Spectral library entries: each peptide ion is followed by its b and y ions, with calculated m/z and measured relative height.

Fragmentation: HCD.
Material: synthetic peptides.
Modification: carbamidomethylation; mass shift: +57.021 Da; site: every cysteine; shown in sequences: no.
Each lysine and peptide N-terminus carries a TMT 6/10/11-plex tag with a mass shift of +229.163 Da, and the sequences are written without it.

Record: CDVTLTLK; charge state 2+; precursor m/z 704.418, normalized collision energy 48
> mz 376.276, rel 27, label y1
> mz 390.201, rel 22, label b1
> mz 489.360, rel 11, label y2
> mz 505.228, rel 100, label b2
> mz 590.407, rel 9, label y3
> mz 604.296, rel 23, label b3
> mz 703.492, rel 4, label y4
> mz 705.344, rel 19, label b4
> mz 804.539, rel 2, label y5
> mz 818.428, rel 5, label b5
> mz 919.476, rel 1, label b6

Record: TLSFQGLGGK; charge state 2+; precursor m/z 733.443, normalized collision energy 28
> mz 331.218, rel 92, label b1
> mz 376.276, rel 30, label y1
> mz 433.297, rel 29, label y2
> mz 444.302, rel 92, label b2
> mz 490.319, rel 99, label y3
> mz 531.334, rel 52, label b3
> mz 568.337, rel 4, label y9++
> mz 603.403, rel 26, label y4
> mz 660.424, rel 100, label y5
> mz 678.402, rel 44, label b4
> mz 788.483, rel 40, label y6
> mz 806.461, rel 47, label b5
> mz 863.482, rel 17, label b6
> mz 935.551, rel 22, label y7
> mz 976.567, rel 26, label b7
> mz 1022.583, rel 37, label y8
> mz 1090.609, rel 5, label b9
> mz 1135.667, rel 19, label y9

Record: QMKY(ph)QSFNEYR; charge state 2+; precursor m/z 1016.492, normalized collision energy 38
> mz 175.119, rel 69, label y1
> mz 338.182, rel 100, label y2
> mz 358.229, rel 63, label b1
> mz 467.225, rel 11, label y3
> mz 489.269, rel 17, label b2
> mz 581.268, rel 11, label y4
> mz 728.336, rel 18, label y5
> mz 783.383, rel 11, label b8++
> mz 815.368, rel 19, label y6
> mz 837.881, rel 11, label y10++
> mz 846.527, rel 21, label b3
> mz 847.904, rel 15, label b9++
> mz 929.436, rel 17, label b10++
> mz 943.427, rel 10, label y7

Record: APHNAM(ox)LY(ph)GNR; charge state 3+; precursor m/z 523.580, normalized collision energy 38
> mz 175.119, rel 23, label y1
> mz 268.163, rel 74, label b3++
> mz 289.162, rel 2, label y2
> mz 301.207, rel 42, label b1
> mz 325.185, rel 100, label b4++
> mz 346.183, rel 14, label y3
> mz 351.652, rel 2, label y5++
> mz 360.703, rel 55, label b5++
> mz 398.260, rel 32, label b2
> mz 434.221, rel 19, label b6++
> mz 490.763, rel 2, label b7++
> mz 535.319, rel 35, label b3
> mz 589.213, rel 29, label y4
> mz 634.766, rel 2, label y10++
> mz 649.362, rel 5, label b4
> mz 702.297, rel 35, label y5
> mz 720.399, rel 3, label b5
> mz 849.332, rel 7, label y6
> mz 920.370, rel 4, label y7
> mz 1034.412, rel 2, label y8